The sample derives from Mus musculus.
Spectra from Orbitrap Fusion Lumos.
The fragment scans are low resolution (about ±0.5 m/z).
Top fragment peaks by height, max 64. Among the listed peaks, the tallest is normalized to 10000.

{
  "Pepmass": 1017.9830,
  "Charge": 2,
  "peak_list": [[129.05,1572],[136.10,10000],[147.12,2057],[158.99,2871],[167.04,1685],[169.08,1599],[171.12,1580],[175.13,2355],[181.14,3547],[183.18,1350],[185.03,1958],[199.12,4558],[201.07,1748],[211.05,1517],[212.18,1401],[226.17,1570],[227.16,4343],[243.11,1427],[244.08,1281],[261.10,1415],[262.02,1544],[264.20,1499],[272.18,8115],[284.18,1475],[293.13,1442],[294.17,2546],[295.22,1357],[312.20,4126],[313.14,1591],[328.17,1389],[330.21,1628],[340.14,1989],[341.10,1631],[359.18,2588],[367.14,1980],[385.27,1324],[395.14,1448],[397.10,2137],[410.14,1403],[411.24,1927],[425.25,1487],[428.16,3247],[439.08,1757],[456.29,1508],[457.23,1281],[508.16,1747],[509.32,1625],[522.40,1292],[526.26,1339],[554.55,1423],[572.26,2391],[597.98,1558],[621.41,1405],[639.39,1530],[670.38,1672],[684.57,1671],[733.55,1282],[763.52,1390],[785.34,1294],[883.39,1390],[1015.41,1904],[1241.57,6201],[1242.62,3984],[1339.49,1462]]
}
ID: SALLPTIPETEDEIS(ph)PDK
P(correct): 0.99
Modified residues: phosphorylation on S15
Elemental formula: C85H140N19O36P
Monoisotopic mass: 2033.9446 Da
Matched intensity: 30%
Bond coverage: 10 of 17
Species: Mus musculus
Order taken from the database: S1-A2, P5-I7, P8-E11, D12-E13
Fragment annotation: 129.05 [y1-18] | 147.12 [y1] | 158.99 [b2] | 262.02 [y2] | 272.18 [b3] | 359.18 [y3] | 367.14 [b4-18] | 385.27 [b4] | 428.16 [y4-98] | 526.26 [y4] | 639.39 [y5] | 670.38 [y6-98] | 785.34 [y7-98] | 883.39 [y7] | 1015.41 [y9-98] | 1241.57 [y11-98] | 1339.49 [y11]